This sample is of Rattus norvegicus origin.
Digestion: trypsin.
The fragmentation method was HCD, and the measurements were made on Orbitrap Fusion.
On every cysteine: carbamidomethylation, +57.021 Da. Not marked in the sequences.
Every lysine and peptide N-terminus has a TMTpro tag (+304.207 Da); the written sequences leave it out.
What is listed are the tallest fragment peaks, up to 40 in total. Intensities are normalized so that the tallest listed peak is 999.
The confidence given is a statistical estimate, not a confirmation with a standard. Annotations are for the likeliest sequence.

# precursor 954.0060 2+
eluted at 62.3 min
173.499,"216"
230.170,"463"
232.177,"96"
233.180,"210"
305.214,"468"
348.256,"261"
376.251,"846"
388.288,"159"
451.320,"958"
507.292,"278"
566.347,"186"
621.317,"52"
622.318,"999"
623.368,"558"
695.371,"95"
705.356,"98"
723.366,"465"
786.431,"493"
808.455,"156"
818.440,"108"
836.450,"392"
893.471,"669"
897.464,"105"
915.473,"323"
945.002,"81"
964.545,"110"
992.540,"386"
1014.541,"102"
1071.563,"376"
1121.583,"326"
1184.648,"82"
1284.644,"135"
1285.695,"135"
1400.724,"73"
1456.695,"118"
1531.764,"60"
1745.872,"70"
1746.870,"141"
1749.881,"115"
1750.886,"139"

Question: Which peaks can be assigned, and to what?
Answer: 305.214 = tag ion; 348.256 = a1; 376.251 = b1; 451.320 = y1; 507.292 = b2; 566.347 = y2; 622.318 = b3; 623.368 = y3; 695.371 = a4; 705.356 = b4-H2O; 723.366 = b4; 786.431 = y4; 808.455 = a5; 818.440 = b5-H2O; 836.450 = b5; 893.471 = b6; 897.464 = y5-H2O; 915.473 = y5; 945.002 = parent-H2O 2+; 964.545 = a7; 992.540 = b7; 1014.541 = y6; 1071.563 = y7; 1121.583 = b8; 1184.648 = y8; 1284.644 = b9; 1285.695 = y9; 1400.724 = y10; 1456.695 = b11; 1531.764 = y11

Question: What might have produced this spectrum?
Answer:
#1 AMDTLGVEYGDK | 0.99

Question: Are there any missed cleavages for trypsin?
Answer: No, none.

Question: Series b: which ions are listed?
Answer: b1, b2, b3, b4, b5, b6, b7, b8, b9 and b11.